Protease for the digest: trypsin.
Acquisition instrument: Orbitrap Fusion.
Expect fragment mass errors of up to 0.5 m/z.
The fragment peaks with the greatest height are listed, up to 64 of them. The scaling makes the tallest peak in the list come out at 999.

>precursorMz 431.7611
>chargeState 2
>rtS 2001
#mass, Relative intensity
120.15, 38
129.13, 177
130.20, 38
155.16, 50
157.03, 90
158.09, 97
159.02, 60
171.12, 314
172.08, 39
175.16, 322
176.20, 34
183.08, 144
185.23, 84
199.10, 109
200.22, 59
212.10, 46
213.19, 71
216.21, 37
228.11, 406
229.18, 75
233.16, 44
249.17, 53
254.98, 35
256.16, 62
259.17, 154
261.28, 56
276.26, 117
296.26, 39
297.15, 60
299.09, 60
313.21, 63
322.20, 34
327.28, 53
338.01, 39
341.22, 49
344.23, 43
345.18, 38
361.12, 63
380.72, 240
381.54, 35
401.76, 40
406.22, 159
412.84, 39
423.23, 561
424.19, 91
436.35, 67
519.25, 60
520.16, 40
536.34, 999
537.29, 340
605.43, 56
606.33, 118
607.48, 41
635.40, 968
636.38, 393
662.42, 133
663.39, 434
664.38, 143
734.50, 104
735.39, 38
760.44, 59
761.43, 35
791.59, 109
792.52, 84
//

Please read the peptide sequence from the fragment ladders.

A precursor at m/z 431.7611 with charge 2+ means a neutral mass of 861.508 Da.

The y-ion series, read from the C-terminus, with a start of 19.018 (water plus a proton):
y1 175.16: +156.14 = R
y2 276.26: +101.10 = T
y3 423.23: +146.97 = F
y4 536.34: +113.11 = L/I
y5 635.40: +99.06 = V
y6 734.50: +99.10 = V
y7 791.59: +57.09 = G
Remaining mass between the last y ion and MH+: 70.92 = A

For the b series, read from the N-terminus and start from a proton (1.007):
b 129.13: +128.12 = a mass that would fit K/Q, or A + G
b 228.11: +98.98 = V
b 327.28: +99.17 = V

The spectrum matches AGVVLFTR, whose calculated mass is 861.507 Da. These steps cannot tell L from I.

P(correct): 99%
Fragment ions:
120.15 → imm F
129.13 → b2
158.09 → y1-NH3
175.16 → y1
228.11 → b3
259.17 → y2-NH3
276.26 → y2
327.28 → b4
406.22 → y3-NH3
423.23 → y3
424.19 → y3 isotope
536.34 → y4
537.29 → y4 isotope
635.40 → y5
636.38 → y5 isotope
734.50 → y6
735.39 → y6 isotope
791.59 → y7